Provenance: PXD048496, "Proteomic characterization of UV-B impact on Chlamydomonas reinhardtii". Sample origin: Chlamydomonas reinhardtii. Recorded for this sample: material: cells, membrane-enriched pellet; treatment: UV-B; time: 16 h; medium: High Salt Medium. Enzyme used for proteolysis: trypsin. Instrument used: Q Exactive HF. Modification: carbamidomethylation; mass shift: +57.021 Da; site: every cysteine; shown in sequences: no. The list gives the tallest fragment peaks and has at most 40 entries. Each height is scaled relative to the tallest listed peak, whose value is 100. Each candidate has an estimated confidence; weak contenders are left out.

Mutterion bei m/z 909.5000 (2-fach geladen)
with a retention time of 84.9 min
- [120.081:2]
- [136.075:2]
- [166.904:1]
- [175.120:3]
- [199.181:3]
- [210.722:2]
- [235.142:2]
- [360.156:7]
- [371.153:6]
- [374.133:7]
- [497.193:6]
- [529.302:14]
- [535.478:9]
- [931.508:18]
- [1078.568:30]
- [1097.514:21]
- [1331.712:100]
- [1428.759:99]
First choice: IIYPPGVFGGEAVFVPR
Confidence: strong, 90%
Modified residues: none | Molecular formula: C89H132N20O21 | Calculated mass: 1816.9876 Da | Explained intensity: 77% | Source protein: carotenoid 9,10-dioxygenase (CHLRE_03g149650v5, A8J2Q9) | Residues: 520-536 | Organism: Chlamydomonas reinhardtii | Order not shown by the fragments: I1-Y3, P5-V7, G9-P16
Fragment annotation: 175.120: y1 | 931.508: y9 | 1078.568: y10 | 1331.712: y13 | 1428.759: y14 | 199.181: a2 | 120.081: F immonium | 136.075: Y immonium